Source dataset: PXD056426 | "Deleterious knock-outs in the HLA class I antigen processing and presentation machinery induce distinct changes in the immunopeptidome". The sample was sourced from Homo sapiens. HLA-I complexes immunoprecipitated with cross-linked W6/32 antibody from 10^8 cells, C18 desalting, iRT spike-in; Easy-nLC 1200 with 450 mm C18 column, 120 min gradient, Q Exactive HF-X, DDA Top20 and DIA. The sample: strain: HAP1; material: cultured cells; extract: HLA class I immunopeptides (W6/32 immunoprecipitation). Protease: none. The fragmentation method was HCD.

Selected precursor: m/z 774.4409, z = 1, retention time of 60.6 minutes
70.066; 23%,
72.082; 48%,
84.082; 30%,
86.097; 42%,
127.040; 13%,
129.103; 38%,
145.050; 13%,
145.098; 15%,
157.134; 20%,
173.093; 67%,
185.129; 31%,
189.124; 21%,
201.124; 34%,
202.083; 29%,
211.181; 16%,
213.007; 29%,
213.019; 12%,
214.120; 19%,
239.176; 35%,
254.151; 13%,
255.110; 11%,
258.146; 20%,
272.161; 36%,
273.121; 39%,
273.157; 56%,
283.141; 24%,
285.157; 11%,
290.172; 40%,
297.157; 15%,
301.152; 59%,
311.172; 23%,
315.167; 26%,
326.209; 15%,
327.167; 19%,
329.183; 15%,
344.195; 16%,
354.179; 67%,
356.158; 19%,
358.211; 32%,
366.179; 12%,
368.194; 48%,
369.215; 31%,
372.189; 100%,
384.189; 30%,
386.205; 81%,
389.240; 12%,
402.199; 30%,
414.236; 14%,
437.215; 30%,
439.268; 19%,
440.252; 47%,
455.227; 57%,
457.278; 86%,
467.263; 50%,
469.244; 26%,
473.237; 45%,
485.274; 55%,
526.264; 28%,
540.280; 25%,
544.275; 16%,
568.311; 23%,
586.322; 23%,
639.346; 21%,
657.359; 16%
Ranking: {"ALSGGVTAV": "very high"}
Intensity explained: 43%
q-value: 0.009
Protein's organism: Homo sapiens
Observed mass: 773.434 Da
Order not fixed by the main ion series: A1-L2
Fragment ions:
70.066; 23% (?),
72.082; 48% (V immonium),
84.082; 30% (?),
86.097; 42% (L/I immonium),
127.040; 13% (?),
129.103; 38% (?),
145.050; 13% (?),
145.098; 15% (?),
157.134; 20% (a2),
173.093; 67% (?),
185.129; 31% (b2),
189.124; 21% (y2),
201.124; 34% (?),
202.083; 29% (internal SGG),
211.181; 16% (?),
213.007; 29% (?),
213.019; 12% (?),
214.120; 19% (internal GGV),
239.176; 35% (?),
254.151; 13% (?),
255.110; 11% (?),
258.146; 20% (internal LSG),
272.161; 36% (b3),
273.121; 39% (?),
273.157; 56% (?),
283.141; 24% (?),
285.157; 11% (?),
290.172; 40% (y3),
297.157; 15% (?),
301.152; 59% (internal SGGV),
311.172; 23% (b4-H2O),
315.167; 26% (internal LSGG),
326.209; 15% (?),
327.167; 19% (?),
329.183; 15% (b4),
344.195; 16% (?),
354.179; 67% (?),
356.158; 19% (?),
358.211; 32% (a5),
366.179; 12% (?),
368.194; 48% (b5-H2O),
369.215; 31% (?),
372.189; 100% (?),
384.189; 30% (?),
386.205; 81% (b5),
389.240; 12% (y4),
402.199; 30% (?),
414.236; 14% (?),
437.215; 30% (?),
439.268; 19% (?),
440.252; 47% (?),
455.227; 57% (?),
457.278; 86% (a6),
467.263; 50% (b6-H2O),
469.244; 26% (?),
473.237; 45% (?),
485.274; 55% (b6),
526.264; 28% (?),
540.280; 25% (?),
544.275; 16% (?),
568.311; 23% (b7-H2O),
586.322; 23% (b7),
639.346; 21% (b8-H2O),
657.359; 16% (b8)